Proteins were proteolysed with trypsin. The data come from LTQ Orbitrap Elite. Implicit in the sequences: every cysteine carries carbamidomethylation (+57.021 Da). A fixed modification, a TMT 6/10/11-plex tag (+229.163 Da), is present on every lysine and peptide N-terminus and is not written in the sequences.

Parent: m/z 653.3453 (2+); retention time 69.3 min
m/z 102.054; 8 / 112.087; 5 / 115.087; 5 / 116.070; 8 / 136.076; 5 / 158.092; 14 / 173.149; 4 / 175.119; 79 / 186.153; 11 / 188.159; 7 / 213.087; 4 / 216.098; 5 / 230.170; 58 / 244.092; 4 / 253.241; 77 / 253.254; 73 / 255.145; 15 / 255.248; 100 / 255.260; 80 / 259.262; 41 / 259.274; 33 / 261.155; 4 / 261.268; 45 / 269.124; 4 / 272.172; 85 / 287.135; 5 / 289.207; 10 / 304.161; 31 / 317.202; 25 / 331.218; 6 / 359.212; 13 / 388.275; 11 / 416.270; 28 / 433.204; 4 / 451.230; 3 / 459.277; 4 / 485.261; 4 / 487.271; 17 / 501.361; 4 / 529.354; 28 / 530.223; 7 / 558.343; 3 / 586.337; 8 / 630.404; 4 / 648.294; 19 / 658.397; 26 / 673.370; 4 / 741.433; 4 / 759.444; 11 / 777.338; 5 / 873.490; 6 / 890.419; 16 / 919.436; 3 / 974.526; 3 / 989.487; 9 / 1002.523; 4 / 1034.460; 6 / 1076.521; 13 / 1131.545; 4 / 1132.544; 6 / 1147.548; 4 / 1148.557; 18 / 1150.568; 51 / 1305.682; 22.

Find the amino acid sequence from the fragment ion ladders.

The neutral mass of the precursor (m/z 653.3453, 2+) is 1304.676 Da.

The y series is read from the C-terminus and starts from water plus a proton (19.018):
y1 175.119: +156.101 = R
y2 304.161: +129.042 = E
y3 433.204: +129.043 = E
y5 648.294: +215.090 = a gap (could be N + T, or Q + S, in either order)
y6 777.338: +129.044 = E
y7 890.419: +113.081 = L/I
y8 989.487: +99.068 = V
Gap between the last y ion and the whole peptide (MH+): 316.20 = S with the terminal +229.16

For the b series, read from the N-terminus and start from a proton (1.007):
b1 317.202: +316.195 = S with the terminal +229.16
b2 416.270: +99.068 = V
b3 529.354: +113.084 = L/I
b4 658.397: +129.043 = E
b5 759.444: +101.047 = T
b6 873.490: +114.046 = N
b7 1002.523: +129.033 = E
(MH+ - H2O) less the final b ion: 285.15 = a gap (could be E + R, or V + W, in either order)

The peptide assignment is SVLETNEER, for which the calculated mass is 1304.677 Da. Note that the steps do not separate L from I.

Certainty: very strong
Fragment assignments: imm. E = 102.05, imm. R-NH3 = 112.09, y1-NH3 = 158.09, y1 = 175.12, whole tag = 230.17, y2-NH3 = 287.14, a1 = 289.21, y2 = 304.16, b1 = 317.20, a2 = 388.28, b2 = 416.27, y3 = 433.20, a3 = 501.36, b3 = 529.35, y4-NH3 = 530.22, a4 = 630.40, y5 = 648.29, b4 = 658.40, b5-H2O = 741.43, b5 = 759.44, y6 = 777.34, b6 = 873.49, y7 = 890.42, y8 = 989.49, b7 = 1002.52, prec = 1305.68